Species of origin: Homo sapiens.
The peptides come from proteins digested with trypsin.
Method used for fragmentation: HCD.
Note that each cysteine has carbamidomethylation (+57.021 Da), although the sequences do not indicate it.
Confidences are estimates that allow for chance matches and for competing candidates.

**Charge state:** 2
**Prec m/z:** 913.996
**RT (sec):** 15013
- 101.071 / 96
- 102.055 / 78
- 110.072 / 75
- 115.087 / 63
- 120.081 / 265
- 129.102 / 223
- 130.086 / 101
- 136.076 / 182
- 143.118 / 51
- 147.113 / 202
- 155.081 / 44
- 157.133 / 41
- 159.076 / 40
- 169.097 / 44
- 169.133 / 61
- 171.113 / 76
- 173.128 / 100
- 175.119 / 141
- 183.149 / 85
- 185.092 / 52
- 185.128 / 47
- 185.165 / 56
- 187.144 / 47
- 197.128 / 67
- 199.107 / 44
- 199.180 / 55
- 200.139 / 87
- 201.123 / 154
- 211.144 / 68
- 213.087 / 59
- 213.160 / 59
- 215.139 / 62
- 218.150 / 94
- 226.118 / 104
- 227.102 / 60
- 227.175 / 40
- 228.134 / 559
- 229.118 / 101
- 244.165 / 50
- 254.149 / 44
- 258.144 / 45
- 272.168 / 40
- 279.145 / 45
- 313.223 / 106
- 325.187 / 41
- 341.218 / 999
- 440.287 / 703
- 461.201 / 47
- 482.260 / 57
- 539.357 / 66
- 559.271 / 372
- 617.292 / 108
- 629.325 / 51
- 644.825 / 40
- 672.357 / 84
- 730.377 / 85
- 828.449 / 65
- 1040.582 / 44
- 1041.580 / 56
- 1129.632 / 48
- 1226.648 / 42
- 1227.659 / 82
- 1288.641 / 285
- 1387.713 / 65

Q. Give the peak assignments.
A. imm E 102.055; y1-H2O 129.102; y1-NH3 130.086; imm Y 136.076; y1 147.113; int VP-CO 169.133; int IP-CO 183.149; int PD-CO 185.092; int IV-CO 185.165; int VP 197.128; int LI-CO 199.180; a2 200.139; y2-NH3 201.123; int IP 211.144; int PD 213.087; int IV 213.160; y2 218.150; int LI 227.175; b2 228.134; a3 313.223; b3 341.218; b4 440.287; int PYAE 461.201; b5 539.357; y5 559.271; int PYAEGV 617.292; y12++ 644.825; y6 672.357; y8 828.449; y12 1288.641; y13 1387.713

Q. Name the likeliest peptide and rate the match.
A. [+43.0058]-ALIVVPYAEGVIPDEAK
Estimated probability: 0.99

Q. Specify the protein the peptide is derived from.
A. Serine/arginine-rich splicing factor 11 (SRSF11, Q05519), residues 104 to 120.

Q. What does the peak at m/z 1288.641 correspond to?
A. m/z 1288.641 represents y12, namely the last 12 residues (PYAEGVIPDEAK), charge 1+.